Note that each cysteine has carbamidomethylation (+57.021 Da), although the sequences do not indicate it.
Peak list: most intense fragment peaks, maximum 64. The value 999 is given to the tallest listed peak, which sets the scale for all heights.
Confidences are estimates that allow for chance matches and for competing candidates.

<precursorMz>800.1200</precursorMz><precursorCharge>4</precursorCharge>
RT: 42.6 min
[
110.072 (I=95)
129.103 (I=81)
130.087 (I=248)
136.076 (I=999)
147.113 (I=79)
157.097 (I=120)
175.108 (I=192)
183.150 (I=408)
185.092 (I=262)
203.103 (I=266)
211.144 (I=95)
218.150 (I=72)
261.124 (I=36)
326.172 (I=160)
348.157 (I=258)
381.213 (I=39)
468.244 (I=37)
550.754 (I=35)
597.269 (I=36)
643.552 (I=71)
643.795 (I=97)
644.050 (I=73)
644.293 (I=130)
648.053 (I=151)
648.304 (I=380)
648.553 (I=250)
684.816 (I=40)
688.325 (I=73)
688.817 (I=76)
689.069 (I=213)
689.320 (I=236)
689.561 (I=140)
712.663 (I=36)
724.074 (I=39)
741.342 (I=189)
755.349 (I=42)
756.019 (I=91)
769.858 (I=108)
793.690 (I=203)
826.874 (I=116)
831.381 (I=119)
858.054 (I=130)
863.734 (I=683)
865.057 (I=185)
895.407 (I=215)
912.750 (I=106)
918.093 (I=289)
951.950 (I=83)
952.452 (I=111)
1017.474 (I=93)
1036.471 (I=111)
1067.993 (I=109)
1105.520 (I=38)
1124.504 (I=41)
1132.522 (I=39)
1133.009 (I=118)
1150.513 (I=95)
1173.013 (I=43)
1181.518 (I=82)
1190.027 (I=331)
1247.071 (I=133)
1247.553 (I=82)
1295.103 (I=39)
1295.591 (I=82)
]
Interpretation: DKTTYPIDETMIHNGPPHNSNFGYSYAK
Estimated confidence: secure, 99%
Other candidates: none close
Modified residues: none
Error: -1.6 ppm
Explained intensity: 75%
Backbone bonds with an ion: 20 of 27
Protein's organism: Homo sapiens
Observed mass: 3196.451 Da
Order not shown by the fragments: D1-T4, S20-F22, G23-Y24
Peak annotations:
[
110.072 (I=95) [Imm-H]
129.103 (I=81) [y1-H2O]
130.087 (I=248) [y1-NH3]
136.076 (I=999) [Imm-Y]
147.113 (I=79) [y1]
157.097 (I=120) [?]
175.108 (I=192) [internal-TT-CO]
183.150 (I=408) [internal-PI-CO]
185.092 (I=262) [internal-TT-H2O]
203.103 (I=266) [internal-TT]
211.144 (I=95) [internal-PI]
218.150 (I=72) [y2]
261.124 (I=36) [internal-YP]
326.172 (I=160) [internal-PID]
348.157 (I=258) [?]
381.213 (I=39) [y3]
468.244 (I=37) [y4]
550.754 (I=35) [?]
597.269 (I=36) [y16^3]
643.552 (I=71) [?]
643.795 (I=97) [?]
644.050 (I=73) [?]
644.293 (I=130) [y11^2]
648.053 (I=151) [?]
648.304 (I=380) [b11^2]
648.553 (I=250) [?]
684.816 (I=40) [?]
688.325 (I=73) [y6]
688.817 (I=76) [?]
689.069 (I=213) [?]
689.320 (I=236) [b6-NH3]
689.561 (I=140) [?]
712.663 (I=36) [?]
724.074 (I=39) [?]
741.342 (I=189) [y13^2]
755.349 (I=42) [y20^3]
756.019 (I=91) [?]
769.858 (I=108) [y14^2]
793.690 (I=203) [y21^3]
826.874 (I=116) [y15^2]
831.381 (I=119) [y22^3]
858.054 (I=130) [?]
863.734 (I=683) [y23^3]
865.057 (I=185) [?]
895.407 (I=215) [y16^2]
912.750 (I=106) [?]
918.093 (I=289) [y24^3]
951.950 (I=83) [y17^2]
952.452 (I=111) [y17^2 isotope]
1017.474 (I=93) [y18^2]
1036.471 (I=111) [y9]
1067.993 (I=109) [y19^2]
1105.520 (I=38) [?]
1124.504 (I=41) [?]
1132.522 (I=39) [y20^2]
1133.009 (I=118) [?]
1150.513 (I=95) [y10]
1173.013 (I=43) [b21-H2O^2]
1181.518 (I=82) [y21-NH3^2]
1190.027 (I=331) [y21^2]
1247.071 (I=133) [b22-NH3^2]
1247.553 (I=82) [?]
1295.103 (I=39) [y23^2]
1295.591 (I=82) [b11]
]

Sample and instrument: Source species: Homo sapiens. Frag. method: HCD.